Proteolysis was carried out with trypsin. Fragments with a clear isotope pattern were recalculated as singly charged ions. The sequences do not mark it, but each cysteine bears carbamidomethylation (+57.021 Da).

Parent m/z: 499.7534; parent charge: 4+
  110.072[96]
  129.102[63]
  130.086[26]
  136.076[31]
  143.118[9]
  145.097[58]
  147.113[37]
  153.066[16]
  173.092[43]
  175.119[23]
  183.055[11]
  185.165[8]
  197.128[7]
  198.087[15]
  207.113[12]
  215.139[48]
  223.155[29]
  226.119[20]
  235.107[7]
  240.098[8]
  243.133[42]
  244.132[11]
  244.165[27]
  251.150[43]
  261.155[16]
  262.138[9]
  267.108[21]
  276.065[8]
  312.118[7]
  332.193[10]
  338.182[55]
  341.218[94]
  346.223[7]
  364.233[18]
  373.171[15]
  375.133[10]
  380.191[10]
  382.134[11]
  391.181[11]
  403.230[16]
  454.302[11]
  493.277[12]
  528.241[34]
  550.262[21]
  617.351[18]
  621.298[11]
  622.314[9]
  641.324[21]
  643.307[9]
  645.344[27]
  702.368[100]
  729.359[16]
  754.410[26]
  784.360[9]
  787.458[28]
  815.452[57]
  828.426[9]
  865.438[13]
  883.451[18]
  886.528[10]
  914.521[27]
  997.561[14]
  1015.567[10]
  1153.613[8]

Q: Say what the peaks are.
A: 147.113 -> y1+; 261.155 -> y2+; 332.193 -> y3+; 403.230 -> y4+; 251.150 -> b2+; 364.233 -> b3+; 645.344 -> b6+; 702.368 -> b7+; 815.452 -> b8+; 914.521 -> b9+; 1015.567 -> b10+; 129.102 -> y1-H2O+; 130.086 -> y1-NH3+; 244.132 -> y2-NH3+; 643.307 -> y6-NH3+; 346.223 -> b3-H2O+; 997.561 -> b10-H2O+; 223.155 -> a2+; 617.351 -> a6+; 787.458 -> a8+; 886.528 -> a9+; 110.072 -> imm(H)

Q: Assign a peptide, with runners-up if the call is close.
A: HLLGSHGLVTSSM(ox)QEAANK, high

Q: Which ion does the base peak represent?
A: The ion at m/z 702.368 is b7+, corresponding to the first 7 residues (HLLGSHG), charge 1+.